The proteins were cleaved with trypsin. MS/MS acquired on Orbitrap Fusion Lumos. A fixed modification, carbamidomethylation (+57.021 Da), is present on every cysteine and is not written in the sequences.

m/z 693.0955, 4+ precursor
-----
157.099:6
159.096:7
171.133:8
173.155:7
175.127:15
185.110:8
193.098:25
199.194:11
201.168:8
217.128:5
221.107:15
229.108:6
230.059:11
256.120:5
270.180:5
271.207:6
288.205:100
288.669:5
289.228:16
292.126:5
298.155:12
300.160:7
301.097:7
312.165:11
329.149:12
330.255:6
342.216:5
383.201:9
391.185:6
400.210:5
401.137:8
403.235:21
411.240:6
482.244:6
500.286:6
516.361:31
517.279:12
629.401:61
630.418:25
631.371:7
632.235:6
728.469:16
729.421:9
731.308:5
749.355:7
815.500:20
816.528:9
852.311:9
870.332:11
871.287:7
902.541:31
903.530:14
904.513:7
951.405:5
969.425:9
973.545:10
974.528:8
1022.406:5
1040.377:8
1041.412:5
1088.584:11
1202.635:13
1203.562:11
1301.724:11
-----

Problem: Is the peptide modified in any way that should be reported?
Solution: Yes. Present: oxidation on M6.

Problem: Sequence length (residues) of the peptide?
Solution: It contains 27 residues.

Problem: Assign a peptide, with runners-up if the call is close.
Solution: GYAGDM[+15.9949]TSAVALDTVVNDASSVLIDIR
P(correct): 99%

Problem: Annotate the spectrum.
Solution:
m/z 193.10: a2
m/z 288.21: y2
m/z 292.13: b3
m/z 300.16: internal ALD
m/z 329.15: internal VND
m/z 403.24: y3
m/z 629.40: y5
m/z 728.47: y6
m/z 815.50: y7
m/z 852.31: b9-H2O
m/z 870.33: b9
m/z 902.54: y8
m/z 903.53: y8 13C
m/z 951.41: b10-H2O
m/z 969.43: b10
m/z 973.55: y9
m/z 1022.41: b11-H2O
m/z 1088.58: y10
m/z 1202.64: y11
m/z 1301.72: y12

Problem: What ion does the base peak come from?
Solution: For m/z 288.205, the assignment is y2: the last 2 residues (IR), charge 1+.